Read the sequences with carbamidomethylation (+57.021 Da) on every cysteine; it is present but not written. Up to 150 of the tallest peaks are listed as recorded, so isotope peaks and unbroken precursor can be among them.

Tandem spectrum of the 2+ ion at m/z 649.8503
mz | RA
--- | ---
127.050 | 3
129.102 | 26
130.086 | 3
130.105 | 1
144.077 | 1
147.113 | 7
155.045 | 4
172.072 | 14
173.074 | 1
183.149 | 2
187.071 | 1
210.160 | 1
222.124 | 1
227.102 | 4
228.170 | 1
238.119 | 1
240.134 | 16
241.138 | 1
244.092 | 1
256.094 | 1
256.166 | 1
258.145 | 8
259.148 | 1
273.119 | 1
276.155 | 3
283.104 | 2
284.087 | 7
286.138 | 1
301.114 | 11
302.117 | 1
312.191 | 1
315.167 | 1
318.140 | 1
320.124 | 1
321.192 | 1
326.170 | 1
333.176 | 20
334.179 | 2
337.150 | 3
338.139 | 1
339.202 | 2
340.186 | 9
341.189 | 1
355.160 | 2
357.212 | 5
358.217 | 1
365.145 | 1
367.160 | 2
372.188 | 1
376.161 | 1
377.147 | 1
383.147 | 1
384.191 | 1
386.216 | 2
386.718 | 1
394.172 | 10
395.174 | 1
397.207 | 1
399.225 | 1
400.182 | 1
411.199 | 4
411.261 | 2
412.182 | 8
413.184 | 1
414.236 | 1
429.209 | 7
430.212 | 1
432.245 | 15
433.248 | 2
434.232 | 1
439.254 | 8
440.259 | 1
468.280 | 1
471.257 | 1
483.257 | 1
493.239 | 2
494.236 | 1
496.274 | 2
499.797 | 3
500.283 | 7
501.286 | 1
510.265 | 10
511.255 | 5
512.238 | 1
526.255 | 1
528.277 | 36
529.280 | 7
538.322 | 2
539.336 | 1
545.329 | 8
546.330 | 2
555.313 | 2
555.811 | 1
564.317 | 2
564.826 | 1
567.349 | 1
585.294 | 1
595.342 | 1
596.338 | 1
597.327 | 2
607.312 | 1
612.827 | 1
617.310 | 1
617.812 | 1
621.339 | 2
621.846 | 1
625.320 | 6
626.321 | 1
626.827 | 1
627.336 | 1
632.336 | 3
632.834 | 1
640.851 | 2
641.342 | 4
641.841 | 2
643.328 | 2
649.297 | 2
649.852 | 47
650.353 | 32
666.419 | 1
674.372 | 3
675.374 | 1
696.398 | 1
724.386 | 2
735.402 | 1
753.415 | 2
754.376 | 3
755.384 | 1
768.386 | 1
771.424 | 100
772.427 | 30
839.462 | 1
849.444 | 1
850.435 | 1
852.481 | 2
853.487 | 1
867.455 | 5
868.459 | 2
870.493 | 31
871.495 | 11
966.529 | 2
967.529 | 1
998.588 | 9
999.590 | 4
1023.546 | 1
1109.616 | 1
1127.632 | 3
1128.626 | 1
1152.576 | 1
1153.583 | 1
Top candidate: GNEKVPEIVGEK
Est. probability: 0.99
Runners-up: n/a
Mass error: -1.3 ppm; Cleavages seen: 11 of 11; Neutral mass: 1297.686 Da
Peak identities:
771.424	y7
649.852	precursor++
528.277	b5
650.353	precursor++ isotope
870.493	y8
772.427	y7 isotope
129.102	y1-H2O
333.176	y3
432.245	y4
172.072	b2
301.114	b3
871.495	y8 isotope
510.265	b5-H2O
340.186	PEI internal
998.588	y9
545.329	y5
439.254	VPEI internal
412.182	b4-NH3
258.145	y2-H2O
284.087	b3-NH3
147.113	y1
529.280	b5 isotope
500.283	a5
429.209	b4
625.320	PEIVGE internal
511.255	b5-NH3
867.455	b8
357.212	EKV internal
227.102	PE internal
411.199	b4-H2O
641.342	precursor-NH3++
155.045	b2-NH3
999.590	y9 isotope
754.376	b7
499.797	y9++
130.086	y1-NH3
674.372	y6
1127.632	y10
276.155	y2
555.313	y10-H2O++
386.216	y7++
753.415	y7-H2O
641.841	precursor-NH3++ isotope
640.851	precursor-H2O++
339.202	EKV-H2O internal
868.459	b8 isotope
621.339	y11++
433.248	y4 isotope
852.481	y8-H2O
334.179	y3 isotope
496.274	PEIVG internal
564.317	y10++
966.529	b9
283.104	b3-H2O
546.330	y5 isotope
1128.626	y10 isotope
626.321	PEIVGE internal isotope
244.092	NE internal
228.170	KV internal
341.189	PEI internal isotope
501.286	a5 isotope
413.184	b4-NH3 isotope
621.846	y11++ isotope
430.212	b4 isotope
755.384	b7 isotope
1023.546	b10
326.170	VPE internal
372.188	NEK internal
273.119	a3
440.259	VPEI internal isotope
286.138	VGE internal
414.236	y4-H2O
302.117	b3 isotope
187.071	GE internal
555.811	y10-H2O++ isotope
1109.616	y10-H2O
130.105	y1-H2O isotope
399.225	EIVG internal
853.487	y8-H2O isotope
675.374	y6 isotope
471.257	NEKV internal
144.077	a2
839.462	a8
358.217	EKV internal isotope
315.167	y3-H2O
259.148	y2-H2O isotope
386.718	y7++ isotope
850.435	b8-NH3
967.529	b9 isotope
173.074	b2 isotope
612.827	y11-NH3++
849.444	b8-H2O
434.232	b8++

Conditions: The sample: run type: standard. Fragmentation = HCD. Origin: chemical peptide synthesis.